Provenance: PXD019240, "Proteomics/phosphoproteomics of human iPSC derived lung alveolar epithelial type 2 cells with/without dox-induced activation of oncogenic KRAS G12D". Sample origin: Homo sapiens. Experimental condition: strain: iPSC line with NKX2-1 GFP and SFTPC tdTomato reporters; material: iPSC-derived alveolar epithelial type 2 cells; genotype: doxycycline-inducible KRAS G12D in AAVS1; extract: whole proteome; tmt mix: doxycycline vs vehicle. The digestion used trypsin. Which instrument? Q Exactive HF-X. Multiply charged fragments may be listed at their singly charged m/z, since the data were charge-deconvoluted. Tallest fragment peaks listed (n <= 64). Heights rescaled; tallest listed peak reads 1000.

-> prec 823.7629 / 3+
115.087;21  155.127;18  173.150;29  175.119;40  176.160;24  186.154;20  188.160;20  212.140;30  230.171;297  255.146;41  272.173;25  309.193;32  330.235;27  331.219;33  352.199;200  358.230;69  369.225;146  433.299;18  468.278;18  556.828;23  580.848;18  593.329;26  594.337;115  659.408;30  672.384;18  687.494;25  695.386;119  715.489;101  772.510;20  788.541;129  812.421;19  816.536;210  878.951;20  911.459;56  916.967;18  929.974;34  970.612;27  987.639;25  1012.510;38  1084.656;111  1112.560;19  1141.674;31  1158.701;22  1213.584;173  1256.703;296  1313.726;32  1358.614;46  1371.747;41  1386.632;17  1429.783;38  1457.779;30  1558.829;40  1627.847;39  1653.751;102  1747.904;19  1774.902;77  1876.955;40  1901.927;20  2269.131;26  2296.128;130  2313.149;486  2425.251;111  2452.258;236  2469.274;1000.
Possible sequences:
1. (+229.16)-QK(+229.16)TPGNGDGGSTSETPQPPR | 99%
Mods: a TMT 6/10/11-plex tag on the N-terminus and a TMT 6/10/11-plex tag on K2
Molecular formula: C97[13C]8H171N29[15N]2O37
Calculated monoisotopic mass: 2468.2661 Da
Share of listed intensity explained: 69%
Bonds covered: 15 of 19
Protein: Mortality factor 4-like protein 1 (MORF4L1, Q9UBU8)
Residues whose order the peaks leave open: P4-G5, G10-S11, S13-E14, P16-Q17
Annotation: 175.119: y(1) | 230.171: tag ion | 255.146: y(2)-NH3 | 272.173: y(2) | 330.235: a(1) | 352.199: y(3)-NH3 | 358.230: b(1) | 369.225: y(3) | 594.337: y(5) | 687.494: a(2) | 695.386: y(6) | 715.489: b(2) | 788.541: a(3) | 816.536: b(3) | 878.951: b(14)-H2O^2+ | 911.459: y(8) | 929.974: b(15)-NH3^2+ | 970.612: b(5) | 1012.510: y(9) | 1084.656: b(6) | 1141.674: b(7) | 1213.584: y(12) | 1256.703: b(8) | 1313.726: b(9) | 1429.783: a(11) | 1457.779: b(11) | 1558.829: b(12) | 1627.847: b(13)-H2O | 1653.751: y(17) | 1774.902: b(14) | 2469.274: precursor